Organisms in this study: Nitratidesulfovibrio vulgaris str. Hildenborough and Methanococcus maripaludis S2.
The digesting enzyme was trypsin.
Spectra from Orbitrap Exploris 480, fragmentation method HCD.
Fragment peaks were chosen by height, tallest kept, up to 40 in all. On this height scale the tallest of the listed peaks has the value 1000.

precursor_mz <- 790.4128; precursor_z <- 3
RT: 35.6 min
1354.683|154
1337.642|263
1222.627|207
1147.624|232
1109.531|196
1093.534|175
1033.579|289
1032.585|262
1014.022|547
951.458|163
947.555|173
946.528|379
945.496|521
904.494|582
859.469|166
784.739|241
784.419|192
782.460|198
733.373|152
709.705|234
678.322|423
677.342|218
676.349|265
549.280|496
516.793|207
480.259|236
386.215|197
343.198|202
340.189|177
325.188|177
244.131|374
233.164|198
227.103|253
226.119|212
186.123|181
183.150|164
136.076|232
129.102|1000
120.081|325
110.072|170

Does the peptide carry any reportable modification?
Modifications to report: none.

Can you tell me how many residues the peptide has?
Its length is 21 residues.

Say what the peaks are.
| m/z | ion |
|---|---|
| 386.215 | y(3) +PNR |
| 549.280 | y(4) +Y |
| 678.322 | y(5) +E |
| 904.494 | y(7) +IL |
| 1032.585 | y(8) +K |
| 516.793 | y(8)^2 |
| 1147.624 | y(9) +D |
| 859.469 | y(15)^2 |
| 945.496 | y(17)^2 +GD |
| 1014.022 | y(18)^2 +H |
| 676.349 | y(18)^3 |
| 244.131 | b(2) +DK |
| 343.198 | b(3) +V |
| 480.259 | b(4) +H |
| 951.458 | b(9) |
| 1109.531 | b(11) +SA |
| 1222.627 | b(12) +L |
| 1337.642 | b(13) +D |
| 733.373 | b(14)^2 +K |
| 226.119 | b(2)-H2O |
| 227.103 | b(2)-NH3 |
| 325.188 | b(3)-H2O |
| 784.419 | parent-H2O^3 |
| 784.739 | parent-NH3^3 |
| 110.072 | H immonium |
| 136.076 | Y immonium |

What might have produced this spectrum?
DKVHGDAIDSALDKILEYPNR (secure)